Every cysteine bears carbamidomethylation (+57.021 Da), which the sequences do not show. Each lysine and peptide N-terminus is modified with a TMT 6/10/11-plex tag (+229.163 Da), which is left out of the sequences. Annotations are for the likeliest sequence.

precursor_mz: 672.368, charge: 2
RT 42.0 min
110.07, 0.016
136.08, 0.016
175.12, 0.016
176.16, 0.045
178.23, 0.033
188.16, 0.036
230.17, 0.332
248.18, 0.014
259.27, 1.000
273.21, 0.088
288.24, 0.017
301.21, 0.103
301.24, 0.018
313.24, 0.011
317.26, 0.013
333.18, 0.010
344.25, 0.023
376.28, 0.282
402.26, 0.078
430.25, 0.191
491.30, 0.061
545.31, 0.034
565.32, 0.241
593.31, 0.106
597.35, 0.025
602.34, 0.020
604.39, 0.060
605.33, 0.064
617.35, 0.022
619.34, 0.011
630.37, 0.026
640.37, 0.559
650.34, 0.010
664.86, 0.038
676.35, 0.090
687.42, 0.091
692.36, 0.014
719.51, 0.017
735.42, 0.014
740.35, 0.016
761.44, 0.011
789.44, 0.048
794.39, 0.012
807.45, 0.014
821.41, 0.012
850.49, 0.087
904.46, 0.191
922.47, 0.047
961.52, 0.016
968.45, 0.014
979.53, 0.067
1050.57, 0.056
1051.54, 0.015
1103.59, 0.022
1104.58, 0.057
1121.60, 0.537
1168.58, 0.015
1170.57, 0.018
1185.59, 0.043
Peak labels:
ion	m/z
Y immonium	136.08
intact tag	230.17
a1	273.21
b1	301.21
y1	376.28
a2	402.26
b2	430.25
y2	491.30
a3	565.32
b3	593.31
y3	604.39
parent-CH4SO^2	640.37
b4-CH4SO	676.35
y4-CH4SO	687.42
b4	740.35
b5-CH4SO	789.44
y5-CH4SO	850.49
b6-CH4SO	904.46
b6	968.45
y6-CH4SO	979.53
Sequence: AEYM[Oxidation]LDK
Posterior probability: 99%
Close rivals: none
Molecular formula: C54[13C]8H100N10[15N]2O18S
Calculated monoisotopic mass: 1342.7208 Da
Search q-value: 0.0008
Source protein: Ribonuclease R (rnr, O32231)
Protein positions: 620-626
Protein's organism: Bacillus subtilis
Precursor neutral mass: 1342.721 Da
Residues the ladder does not order: none

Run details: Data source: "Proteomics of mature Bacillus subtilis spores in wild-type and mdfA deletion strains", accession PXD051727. Sample from Bacillus subtilis PY79. The peptides result from digestion with trypsin. Source instrument: Orbitrap Fusion.